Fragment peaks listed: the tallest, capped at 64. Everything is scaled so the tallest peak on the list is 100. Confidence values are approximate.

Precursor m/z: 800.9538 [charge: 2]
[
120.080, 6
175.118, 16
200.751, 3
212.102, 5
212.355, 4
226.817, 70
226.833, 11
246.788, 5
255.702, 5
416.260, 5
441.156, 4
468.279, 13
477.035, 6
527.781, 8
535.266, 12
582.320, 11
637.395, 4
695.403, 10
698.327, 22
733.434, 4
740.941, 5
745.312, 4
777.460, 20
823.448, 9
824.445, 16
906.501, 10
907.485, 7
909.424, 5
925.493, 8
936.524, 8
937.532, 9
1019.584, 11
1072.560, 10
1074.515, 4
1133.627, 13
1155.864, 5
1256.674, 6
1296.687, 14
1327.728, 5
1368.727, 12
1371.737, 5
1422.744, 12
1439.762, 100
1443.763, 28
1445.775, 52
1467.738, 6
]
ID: [+304.2071]-YNIETFLAAVR [near certain]
Monoisotopic mass: 1599.8945 Da | Error: -0.9 ppm | Share of listed intensity explained: 27% | Backbone bonds with an ion: 10 of 10 | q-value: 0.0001
Fragment assignments: 120.080 is F immonium; 175.118 is y1; 416.260 is y4; 468.279 is b1; 582.320 is b2; 695.403 is b3; 777.460 is y7; 824.445 is b4; 906.501 is y8; 907.485 is b5-H2O; 925.493 is b5; 1019.584 is y9; 1072.560 is b6; 1133.627 is y10; 1256.674 is b8; 1327.728 is b9

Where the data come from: Proteins were proteolysed with trypsin. Spectrometer: Orbitrap Fusion Lumos.